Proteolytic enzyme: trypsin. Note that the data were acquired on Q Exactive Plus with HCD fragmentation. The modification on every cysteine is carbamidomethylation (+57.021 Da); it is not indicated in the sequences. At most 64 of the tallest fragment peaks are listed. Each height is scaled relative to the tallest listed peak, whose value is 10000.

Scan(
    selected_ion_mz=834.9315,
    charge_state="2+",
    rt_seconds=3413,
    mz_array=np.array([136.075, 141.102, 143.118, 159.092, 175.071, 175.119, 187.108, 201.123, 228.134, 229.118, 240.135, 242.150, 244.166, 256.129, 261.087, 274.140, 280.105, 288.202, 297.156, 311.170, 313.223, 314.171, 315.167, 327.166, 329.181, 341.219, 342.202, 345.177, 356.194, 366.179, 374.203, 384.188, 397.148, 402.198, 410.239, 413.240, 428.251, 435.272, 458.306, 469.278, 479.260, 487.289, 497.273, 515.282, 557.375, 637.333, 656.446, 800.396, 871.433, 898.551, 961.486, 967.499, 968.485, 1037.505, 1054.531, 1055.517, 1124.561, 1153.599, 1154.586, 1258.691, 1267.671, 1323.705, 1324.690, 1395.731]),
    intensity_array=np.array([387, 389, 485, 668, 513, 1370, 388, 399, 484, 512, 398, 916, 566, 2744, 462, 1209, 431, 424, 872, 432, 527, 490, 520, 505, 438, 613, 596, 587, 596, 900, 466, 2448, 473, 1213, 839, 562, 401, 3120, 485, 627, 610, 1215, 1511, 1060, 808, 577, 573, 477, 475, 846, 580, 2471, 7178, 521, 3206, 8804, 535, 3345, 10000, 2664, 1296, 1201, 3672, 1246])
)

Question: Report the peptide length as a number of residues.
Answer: Residue count: 16.

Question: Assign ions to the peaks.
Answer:
- 175.12: y1
- 288.20: y2
- 435.27: y3
- 637.33: y5
- 800.40: y6
- 871.43: y7
- 968.49: y8
- 1055.52: y9
- 1154.59: y10
- 1267.67: y11
- 1324.69: y12
- 1395.73: y13
- 175.07: b2
- 274.14: b3
- 345.18: b4
- 402.20: b5
- 515.28: b6
- 1037.51: y9-H2O
- 256.13: b3-H2O
- 327.17: b4-H2O
- 384.19: b5-H2O
- 497.27: b6-H2O
- 374.20: a5
- 487.29: a6
- 187.11: internal SV
- 228.13: internal VAG
- 242.15: internal AGI
- 315.17: internal SVAG
- 341.22: internal VAGI
- 136.08: immonium Y

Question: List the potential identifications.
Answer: SSVAGIVSPAYSN(+0.98)FIR
ID confidence: 98%

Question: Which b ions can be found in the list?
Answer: b2, b3, b4, b5 and b6.

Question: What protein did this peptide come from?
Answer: Exocyst complex component EXO70B2 (EXO70B2, Q9LMJ4), residues 547 to 562; the same sequence is also encoded elsewhere (other genes: 3).

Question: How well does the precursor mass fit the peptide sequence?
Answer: Calculated m/z: 834.9332; error: -2.1 ppm.